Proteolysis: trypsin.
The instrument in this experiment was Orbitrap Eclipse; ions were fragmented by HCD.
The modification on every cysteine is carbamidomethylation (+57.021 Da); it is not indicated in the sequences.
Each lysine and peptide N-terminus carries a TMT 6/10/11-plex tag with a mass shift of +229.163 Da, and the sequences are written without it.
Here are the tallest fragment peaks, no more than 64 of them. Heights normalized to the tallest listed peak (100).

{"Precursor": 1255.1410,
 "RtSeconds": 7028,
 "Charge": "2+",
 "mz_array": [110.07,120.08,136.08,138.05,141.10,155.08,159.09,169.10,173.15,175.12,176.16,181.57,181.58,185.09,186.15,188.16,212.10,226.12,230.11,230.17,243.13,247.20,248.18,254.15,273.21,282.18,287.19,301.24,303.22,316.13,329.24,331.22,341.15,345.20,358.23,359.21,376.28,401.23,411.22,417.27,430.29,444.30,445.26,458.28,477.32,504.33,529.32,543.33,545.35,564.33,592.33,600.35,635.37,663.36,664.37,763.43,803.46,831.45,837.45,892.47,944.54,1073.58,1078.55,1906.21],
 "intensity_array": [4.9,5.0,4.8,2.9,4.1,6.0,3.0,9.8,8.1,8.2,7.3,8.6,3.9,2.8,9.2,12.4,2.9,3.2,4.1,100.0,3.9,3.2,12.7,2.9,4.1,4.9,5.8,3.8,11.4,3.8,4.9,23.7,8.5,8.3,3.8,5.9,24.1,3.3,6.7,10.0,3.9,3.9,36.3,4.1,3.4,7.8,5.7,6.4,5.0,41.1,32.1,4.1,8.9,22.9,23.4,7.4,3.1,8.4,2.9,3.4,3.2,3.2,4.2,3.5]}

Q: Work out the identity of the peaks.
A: 376.28 (y1); 504.33 (y2); 664.37 (y3); 763.43 (y4); 892.47 (y5); 1078.55 (y6); 331.22 (b1); 445.26 (b2); 592.33 (b3); 663.36 (b4); 831.45 (b6); 944.54 (b7); 1073.58 (b8); 303.22 (a1); 417.27 (a2); 564.33 (a3); 635.37 (a4); 803.46 (a6); 141.10 (int(AP-CO)); 169.10 (int(AP)); 212.10 (int(TQ-H2O)); 230.11 (int(TQ)); 243.13 (int(LE)); 282.18 (int(PAL)); 316.13 (int(WE)); 411.22 (int(PALE)); 120.08 (imm F); 159.09 (imm W); 230.17 (intact tag)

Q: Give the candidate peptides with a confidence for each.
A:
#1 TNFAPALEETQWEVCQK	firm

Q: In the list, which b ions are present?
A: b1, b2, b3, b4, b6, b7 and b8.